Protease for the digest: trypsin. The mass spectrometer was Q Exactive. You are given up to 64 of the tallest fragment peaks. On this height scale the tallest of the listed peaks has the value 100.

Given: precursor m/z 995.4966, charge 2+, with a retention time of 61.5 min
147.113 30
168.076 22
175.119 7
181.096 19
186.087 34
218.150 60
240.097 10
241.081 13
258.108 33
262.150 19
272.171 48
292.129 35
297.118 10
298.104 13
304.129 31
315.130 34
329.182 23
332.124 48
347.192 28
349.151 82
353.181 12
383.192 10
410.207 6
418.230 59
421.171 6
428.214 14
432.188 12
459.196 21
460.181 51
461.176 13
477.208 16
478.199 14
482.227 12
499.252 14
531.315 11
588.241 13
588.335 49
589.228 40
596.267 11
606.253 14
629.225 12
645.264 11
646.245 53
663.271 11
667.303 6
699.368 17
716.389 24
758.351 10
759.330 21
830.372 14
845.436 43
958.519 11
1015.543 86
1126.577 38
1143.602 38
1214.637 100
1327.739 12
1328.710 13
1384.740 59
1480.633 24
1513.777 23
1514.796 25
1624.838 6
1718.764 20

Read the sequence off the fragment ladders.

Charge 2+ and m/z 995.4966 put the neutral mass of the precursor at 1988.979 Da.

y ladder, starting at 19.018 for water plus a proton, read from the C-terminus:
y1 147.113: +128.095 = K
y2 218.150: +71.037 = A
y3 347.192: +129.042 = E
y4 418.230: +71.038 = A
y5 531.315: +113.085 = L/I
y6 588.335: +57.020 = G
y7 716.389: +128.054 = Q
y8 845.436: +129.047 = E
y9 958.519: +113.083 = L/I
y10 1015.543: +57.024 = G
y11 1143.602: +128.059 = Q
y12 1214.637: +71.035 = A
y14 1384.740: +170.103 = a gap consistent with A + V, or G + L/I
y15 1513.777: +129.037 = E
Beyond the last y ion, up to the whole peptide (MH+): 476.21 = residues not identified by this step

We read the b series from the N-terminus, starting from a proton (1.007):
b2 186.087: +185.080 = a gap consistent with A + N, or G + Q
b3 349.151: +163.064 = Y
b4 477.208: +128.057 = Q
b5 606.253: +129.045 = E
b6 663.271: +57.018 = G

Given the precursor mass, the b ion at 663.271 and the y ion at 1214.637 break bonds that are 113.09 apart: L/I

Partial sequence: <gap 185.080>YQEGLAQGLEQGLAEAK. Any L could be I.

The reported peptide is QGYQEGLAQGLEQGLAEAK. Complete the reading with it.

185.080: QG, 185.080 by calculation
The peptide's calculated mass is 1988.980 Da.

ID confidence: confident
Fragment ions:
* 147.113 = y1
* 168.076 = b2-H2O
* 186.087 = b2
* 218.150 = y2
* 240.097 = internal QE-H2O
* 258.108 = internal QE
* 292.129 = internal YQ
* 297.118 = internal QEG-H2O
* 315.130 = internal QEG
* 329.182 = y3-H2O
* 332.124 = b3-NH3
* 347.192 = y3
* 349.151 = b3
* 418.230 = y4
* 421.171 = internal YQE
* 428.214 = internal QEGL
* 459.196 = b4-H2O
* 460.181 = b4-NH3
* 477.208 = b4
* 531.315 = y5
* 588.241 = b5-H2O
* 588.335 = y6
* 589.228 = b5-NH3
* 606.253 = b5
* 645.264 = b6-H2O
* 646.245 = b6-NH3
* 663.271 = b6
* 699.368 = y7-NH3
* 716.389 = y7
* 758.351 = b7-H2O
* 759.330 = b7-NH3
* 830.372 = b8-NH3
* 845.436 = y8
* 958.519 = y9
* 1015.543 = y10
* 1126.577 = y11-NH3
* 1143.602 = y11
* 1214.637 = y12
* 1384.740 = y14
* 1513.777 = y15